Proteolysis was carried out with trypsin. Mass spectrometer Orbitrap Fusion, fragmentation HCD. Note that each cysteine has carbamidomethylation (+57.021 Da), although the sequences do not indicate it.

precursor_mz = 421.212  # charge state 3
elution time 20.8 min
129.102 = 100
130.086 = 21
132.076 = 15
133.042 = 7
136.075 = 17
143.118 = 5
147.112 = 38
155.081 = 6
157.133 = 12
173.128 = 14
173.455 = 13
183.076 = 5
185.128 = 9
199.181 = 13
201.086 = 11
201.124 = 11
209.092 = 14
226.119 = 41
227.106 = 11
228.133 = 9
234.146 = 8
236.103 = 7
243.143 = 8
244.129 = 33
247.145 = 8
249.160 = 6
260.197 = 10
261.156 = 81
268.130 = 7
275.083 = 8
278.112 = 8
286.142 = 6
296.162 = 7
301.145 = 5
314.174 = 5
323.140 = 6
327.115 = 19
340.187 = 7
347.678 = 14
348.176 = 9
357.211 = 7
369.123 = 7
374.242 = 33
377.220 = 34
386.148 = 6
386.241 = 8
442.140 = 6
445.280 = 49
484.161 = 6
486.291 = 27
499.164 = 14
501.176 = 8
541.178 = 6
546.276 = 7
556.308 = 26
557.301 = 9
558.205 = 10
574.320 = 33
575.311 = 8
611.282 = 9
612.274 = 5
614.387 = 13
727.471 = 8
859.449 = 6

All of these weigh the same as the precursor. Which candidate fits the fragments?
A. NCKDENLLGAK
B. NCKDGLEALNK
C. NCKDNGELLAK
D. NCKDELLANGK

Final answer: B, NCKDGLEALNK. b and y ions matched: 3 for A, 7 for B, 3 for C and 3 for D.

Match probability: 0.99
Annotated peaks: 147.112 -> y1 | 261.156 -> y2 | 374.242 -> y3 | 445.280 -> y4 | 574.320 -> y5 | 859.449 -> y8 | 275.083 -> b2 | 129.102 -> y1-H2O | 130.086 -> y1-NH3 | 244.129 -> y2-NH3 | 357.211 -> y3-NH3 | 556.308 -> y5-H2O | 557.301 -> y5-NH3 | 386.148 -> b3-NH3 | 501.176 -> b4-NH3 | 558.205 -> b5-NH3 | 286.142 -> internal-DGL | 296.162 -> internal-LEA-H2O | 314.174 -> internal-LEA | 133.042 -> immonium C(cam)